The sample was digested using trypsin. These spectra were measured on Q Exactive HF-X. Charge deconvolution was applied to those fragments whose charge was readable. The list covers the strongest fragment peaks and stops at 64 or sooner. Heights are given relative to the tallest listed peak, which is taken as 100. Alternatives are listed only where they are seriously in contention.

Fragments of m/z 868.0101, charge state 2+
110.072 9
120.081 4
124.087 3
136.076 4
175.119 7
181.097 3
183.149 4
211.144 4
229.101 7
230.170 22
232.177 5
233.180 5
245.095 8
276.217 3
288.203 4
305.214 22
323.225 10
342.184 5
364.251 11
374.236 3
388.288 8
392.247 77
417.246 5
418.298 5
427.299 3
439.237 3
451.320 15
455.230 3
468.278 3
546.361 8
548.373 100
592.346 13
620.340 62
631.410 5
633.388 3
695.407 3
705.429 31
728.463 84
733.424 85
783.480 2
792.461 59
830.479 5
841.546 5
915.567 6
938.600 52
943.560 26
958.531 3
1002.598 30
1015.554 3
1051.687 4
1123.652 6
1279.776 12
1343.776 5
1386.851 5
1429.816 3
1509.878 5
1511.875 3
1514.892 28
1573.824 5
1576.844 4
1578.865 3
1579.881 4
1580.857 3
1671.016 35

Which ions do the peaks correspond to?
m/z 451.320: y1 +K[TMTpro]
m/z 548.373: y2 +P
m/z 695.407: y3 +M[Oxidation]
m/z 792.461: y4 +P
m/z 1002.598: y6 +PL
m/z 1343.776: y9 +PMI
m/z 392.247: b1 +[TMTpro]-S
m/z 620.340: b3 +PM
m/z 733.424: b4 +I
m/z 830.479: b5 +P
m/z 943.560: b6 +L
m/z 631.410: y3-CH4SO
m/z 728.463: y4-CH4SO
m/z 841.546: y5-CH4SO
m/z 938.600: y6-CH4SO
m/z 1051.687: y7-CH4SO
m/z 1279.776: y9-CH4SO
m/z 1123.652: b8-CH4SO
m/z 364.251: a1
m/z 592.346: a3
m/z 705.429: a4
m/z 915.567: a6
m/z 183.149: internal IP-CO
m/z 211.144: internal IP
m/z 229.101: internal PM
m/z 245.095: internal PM[Oxidation]
m/z 342.184: internal PMI
m/z 439.237: internal PMIP
m/z 455.230: internal PLPM[Oxidation]
m/z 305.214: cleaved tag

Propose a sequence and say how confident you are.
[TMTpro]-SPMIPLPM[Oxidation]PK[TMTpro] (99%)